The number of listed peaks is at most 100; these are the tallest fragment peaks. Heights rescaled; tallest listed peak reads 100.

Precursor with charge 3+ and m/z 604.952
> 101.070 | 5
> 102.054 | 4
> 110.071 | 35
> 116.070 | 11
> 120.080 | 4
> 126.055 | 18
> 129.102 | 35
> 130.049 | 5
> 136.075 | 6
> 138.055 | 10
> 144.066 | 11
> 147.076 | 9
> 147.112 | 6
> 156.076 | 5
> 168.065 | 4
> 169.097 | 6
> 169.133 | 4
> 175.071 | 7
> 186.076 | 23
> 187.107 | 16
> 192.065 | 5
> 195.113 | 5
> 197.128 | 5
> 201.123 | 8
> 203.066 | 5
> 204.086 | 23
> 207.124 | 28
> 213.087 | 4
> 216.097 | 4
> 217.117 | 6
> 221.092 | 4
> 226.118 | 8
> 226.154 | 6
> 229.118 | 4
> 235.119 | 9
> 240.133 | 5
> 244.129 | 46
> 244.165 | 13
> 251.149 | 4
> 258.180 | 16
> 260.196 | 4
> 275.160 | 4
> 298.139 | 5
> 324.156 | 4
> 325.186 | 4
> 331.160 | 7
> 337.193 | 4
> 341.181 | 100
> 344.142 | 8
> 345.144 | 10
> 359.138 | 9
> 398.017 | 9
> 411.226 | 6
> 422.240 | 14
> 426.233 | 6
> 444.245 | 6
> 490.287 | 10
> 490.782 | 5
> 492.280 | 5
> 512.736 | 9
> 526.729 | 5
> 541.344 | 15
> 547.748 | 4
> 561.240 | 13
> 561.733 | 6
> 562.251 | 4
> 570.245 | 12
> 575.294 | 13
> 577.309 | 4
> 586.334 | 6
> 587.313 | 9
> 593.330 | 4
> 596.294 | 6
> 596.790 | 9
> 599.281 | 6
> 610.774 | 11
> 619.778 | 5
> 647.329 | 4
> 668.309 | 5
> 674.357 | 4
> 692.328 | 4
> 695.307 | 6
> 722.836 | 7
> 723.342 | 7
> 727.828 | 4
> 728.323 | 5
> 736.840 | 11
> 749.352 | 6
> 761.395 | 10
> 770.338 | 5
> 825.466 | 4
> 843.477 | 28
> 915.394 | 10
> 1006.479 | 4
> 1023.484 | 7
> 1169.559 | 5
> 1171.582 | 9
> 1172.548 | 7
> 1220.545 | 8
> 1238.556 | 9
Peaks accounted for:
* 147.076 = y1
* 244.129 = y2
* 341.181 = y3
* 575.294 = y5
* 674.357 = y6
* 761.395 = y7
* 692.328 = y12 2+
* 749.352 = y13 2+
* 203.066 = b2
* 695.307 = b6
* 915.394 = b8
* 526.729 = b9 2+
* 570.245 = b10 2+
* 1238.556 = b11
* 619.778 = b11 2+
* 668.309 = b12 2+
* 736.840 = b13 2+
* 130.049 = y1-NH3
* 226.118 = y2-H2O
* 324.156 = y3-NH3
* 298.139 = b3-H2O
* 561.240 = b10-H2O 2+
* 561.733 = b10-NH3 2+
* 1220.545 = b11-H2O
* 610.774 = b11-H2O 2+
* 727.828 = b13-H2O 2+
* 728.323 = b13-NH3 2+
* 175.071 = a2
* 599.281 = prec-NH3 3+
* 101.070 = Imm-Q
* 110.071 = Imm-H
* 136.075 = Imm-Y
Possible sequences:
1. DSINHQYGHSVPHPPQ - 0.99
Modifications: none; Formula: C79H113N25O25; Cleavages seen: 12 of 15; Protein: PDZ and LIM domain protein 3 isoform X1 (LOC103517780, A0A1S3DG36); Position in protein: 260-275; Protein's organism: Diaphorina citri

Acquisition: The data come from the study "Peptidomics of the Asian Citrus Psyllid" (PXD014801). The sample is from Diaphorina citri. No enzymatic digestion preceded the measurement of these peptides. Instrument of acquisition: Orbitrap Fusion Lumos.